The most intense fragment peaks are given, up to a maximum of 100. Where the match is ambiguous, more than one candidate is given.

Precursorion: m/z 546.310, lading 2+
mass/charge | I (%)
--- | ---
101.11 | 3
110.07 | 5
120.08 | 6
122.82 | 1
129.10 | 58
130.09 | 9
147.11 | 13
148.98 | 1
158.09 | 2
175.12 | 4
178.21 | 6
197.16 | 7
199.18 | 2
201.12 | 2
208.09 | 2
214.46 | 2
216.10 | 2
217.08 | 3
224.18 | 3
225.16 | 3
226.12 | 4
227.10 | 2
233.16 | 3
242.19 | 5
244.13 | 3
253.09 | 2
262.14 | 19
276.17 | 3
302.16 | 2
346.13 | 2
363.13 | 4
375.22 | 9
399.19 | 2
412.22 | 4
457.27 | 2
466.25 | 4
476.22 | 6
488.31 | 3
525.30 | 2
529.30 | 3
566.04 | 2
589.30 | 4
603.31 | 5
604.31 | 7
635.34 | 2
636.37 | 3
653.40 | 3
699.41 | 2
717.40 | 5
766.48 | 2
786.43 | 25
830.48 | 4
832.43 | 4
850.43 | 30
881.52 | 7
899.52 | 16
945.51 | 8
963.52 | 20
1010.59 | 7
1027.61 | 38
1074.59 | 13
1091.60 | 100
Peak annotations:
m/z 1091.60: parent
m/z 129.10: y1-H2O
m/z 850.43: y7
m/z 786.43: y7-CH4SO
m/z 963.52: y8
m/z 262.14: y2
m/z 899.52: y8-CH4SO
m/z 147.11: y1
m/z 375.22: y3
m/z 130.09: y1-NH3
m/z 945.51: b8
m/z 604.31: b5
m/z 476.22: internal-LSQM[+15.9949]
m/z 717.40: b6
m/z 242.19: b2
m/z 830.48: b7
m/z 363.13: internal-SQM[+15.9949]
m/z 832.43: y7-H2O
m/z 244.13: y2-H2O
m/z 653.40: b6-CH4SO
m/z 488.31: y4
m/z 224.18: b2-H2O
m/z 101.11: a1
m/z 225.16: b2-NH3
m/z 699.41: y6-CH4SO
m/z 635.34: y5
m/z 457.27: b4
m/z 766.48: b7-CH4SO
What it could be:
1) KLSQM[+15.9949]ILDK, probability 0.99
PTMs: oxidation on M5; Share of listed intensity explained: 70%; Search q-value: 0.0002; Observed mass: 1090.605 Da; Residues the ladder does not order: S3-Q4

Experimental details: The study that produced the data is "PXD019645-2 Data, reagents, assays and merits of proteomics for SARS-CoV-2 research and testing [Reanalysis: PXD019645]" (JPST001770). Peptides were generated by digestion with trypsin. Recorded on Orbitrap Fusion Lumos.